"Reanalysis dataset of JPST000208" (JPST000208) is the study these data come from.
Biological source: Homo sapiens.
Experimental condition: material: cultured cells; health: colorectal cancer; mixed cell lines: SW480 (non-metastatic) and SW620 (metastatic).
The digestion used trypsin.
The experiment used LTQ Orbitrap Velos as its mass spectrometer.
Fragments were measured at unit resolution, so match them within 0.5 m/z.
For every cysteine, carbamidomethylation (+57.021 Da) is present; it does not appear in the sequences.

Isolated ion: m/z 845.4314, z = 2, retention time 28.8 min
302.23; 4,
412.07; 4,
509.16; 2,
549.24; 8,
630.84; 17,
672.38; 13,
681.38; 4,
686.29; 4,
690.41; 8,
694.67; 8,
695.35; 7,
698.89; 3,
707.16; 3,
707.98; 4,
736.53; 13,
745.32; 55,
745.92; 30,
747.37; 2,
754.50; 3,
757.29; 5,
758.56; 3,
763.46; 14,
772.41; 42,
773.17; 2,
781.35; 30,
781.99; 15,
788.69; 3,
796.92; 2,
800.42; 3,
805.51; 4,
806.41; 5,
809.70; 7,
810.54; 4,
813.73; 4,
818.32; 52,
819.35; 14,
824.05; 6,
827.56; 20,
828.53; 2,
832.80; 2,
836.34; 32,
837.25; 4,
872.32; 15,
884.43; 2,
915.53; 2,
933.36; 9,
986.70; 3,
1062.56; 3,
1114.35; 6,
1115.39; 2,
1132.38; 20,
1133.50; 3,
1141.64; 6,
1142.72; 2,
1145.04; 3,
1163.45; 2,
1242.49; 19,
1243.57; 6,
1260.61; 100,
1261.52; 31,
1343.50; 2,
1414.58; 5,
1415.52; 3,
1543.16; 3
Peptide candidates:
1. AETKPTEDLRSWEK: 99%
Calculated monoisotopic mass: 1688.8370 Da | Precursor mass error: +6.7 ppm | Matched intensity: 66% | Protein: Protein naked cuticle homolog 1 (NKD1, Q969G9) | Taxon: Homo sapiens
Matched peaks:
b3: 302.23
b4-H2O: 412.07
b5-H2O: 509.16
y4: 549.24
y10++: 630.84
y11++: 694.67
y12-H2O++: 736.53
y12++: 745.32
b7: 757.29
b13-H2O++: 763.46
b13++: 772.41
y6-H2O: 800.42
y6: 818.32
y6 isotope: 819.35
prec-H2O++: 836.34
b8: 872.32
y7-H2O: 915.53
y7: 933.36
y8: 1062.56
b10: 1141.64
b10 isotope: 1142.72
y9: 1163.45
y10-H2O: 1242.49
y10: 1260.61
y10 isotope: 1261.52
b12: 1414.58
b12 isotope: 1415.52